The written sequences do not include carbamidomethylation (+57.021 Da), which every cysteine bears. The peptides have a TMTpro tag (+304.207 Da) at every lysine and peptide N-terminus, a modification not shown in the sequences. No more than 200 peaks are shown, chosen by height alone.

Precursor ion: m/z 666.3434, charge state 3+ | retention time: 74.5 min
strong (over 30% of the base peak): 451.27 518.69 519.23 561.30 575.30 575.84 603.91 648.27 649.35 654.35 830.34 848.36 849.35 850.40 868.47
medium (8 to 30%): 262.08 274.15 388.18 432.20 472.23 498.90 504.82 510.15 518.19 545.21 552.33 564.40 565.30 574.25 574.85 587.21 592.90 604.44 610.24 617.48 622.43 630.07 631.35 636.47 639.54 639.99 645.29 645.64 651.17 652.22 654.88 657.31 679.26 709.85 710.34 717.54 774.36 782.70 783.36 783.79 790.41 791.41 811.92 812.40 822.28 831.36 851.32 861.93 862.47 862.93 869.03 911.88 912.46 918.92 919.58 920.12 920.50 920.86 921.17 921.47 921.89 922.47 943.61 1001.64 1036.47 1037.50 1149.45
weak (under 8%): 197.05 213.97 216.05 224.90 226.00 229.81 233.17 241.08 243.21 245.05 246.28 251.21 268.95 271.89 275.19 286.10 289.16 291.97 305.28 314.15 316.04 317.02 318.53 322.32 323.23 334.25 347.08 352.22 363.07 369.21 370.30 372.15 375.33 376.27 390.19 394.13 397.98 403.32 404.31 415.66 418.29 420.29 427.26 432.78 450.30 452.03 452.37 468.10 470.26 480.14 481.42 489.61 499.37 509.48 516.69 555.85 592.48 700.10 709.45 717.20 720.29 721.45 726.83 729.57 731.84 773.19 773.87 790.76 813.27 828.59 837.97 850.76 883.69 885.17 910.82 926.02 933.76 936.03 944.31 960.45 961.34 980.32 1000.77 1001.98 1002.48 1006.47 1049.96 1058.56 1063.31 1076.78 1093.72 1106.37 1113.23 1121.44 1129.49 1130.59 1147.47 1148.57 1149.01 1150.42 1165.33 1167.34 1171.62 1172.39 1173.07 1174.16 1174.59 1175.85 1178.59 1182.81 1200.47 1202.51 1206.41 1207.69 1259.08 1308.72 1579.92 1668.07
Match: TESVEWLGTEEGLSR
Reliability: 99%
Calculated mass: 1996.0074 Da
Intensity explained: 36%
Bond coverage: 13 of 14
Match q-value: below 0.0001
Organism: Streptomyces formicae
Order not shown by the fragments: T1-E2
Fragment assignments: 262.08: y2, 375.33: y3, 432.20: y4, 481.42: y9 2+, 518.69: b6 2+, 561.30: y5, 574.25: y10 2+, 575.30: b7 2+, 603.91: b8 2+, 622.43: b3, 645.29: b9-H2O 2+, 654.35: b9 2+, 709.85: b10-H2O 2+, 721.45: b4, 731.84: y13 2+, 774.36: b11-H2O 2+ or y7-NH3, 783.36: b11 2+, 791.41: y7, 811.92: b12 2+, 848.36: y8, 849.35: y8 iso1, 850.40: b5, 868.47: b13 2+, 911.88: b14 2+, 961.34: y9, 1036.47: b6, 1037.50: b6 iso1, 1147.47: y10, 1148.57: y10 iso1, 1149.45: b7, 1150.42: b7 iso1

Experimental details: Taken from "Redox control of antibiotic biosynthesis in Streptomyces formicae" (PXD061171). The analysed material came from Streptomyces formicae. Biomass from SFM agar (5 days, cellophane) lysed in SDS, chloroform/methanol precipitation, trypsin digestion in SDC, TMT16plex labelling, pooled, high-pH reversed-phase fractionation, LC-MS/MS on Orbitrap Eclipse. Recorded for this sample: material: whole-cell biomass; medium: SFM agar; time: 5 days growth. Proteolysis: trypsin. Instrument: Orbitrap Eclipse, CID. Expect fragment mass errors of up to 0.5 m/z.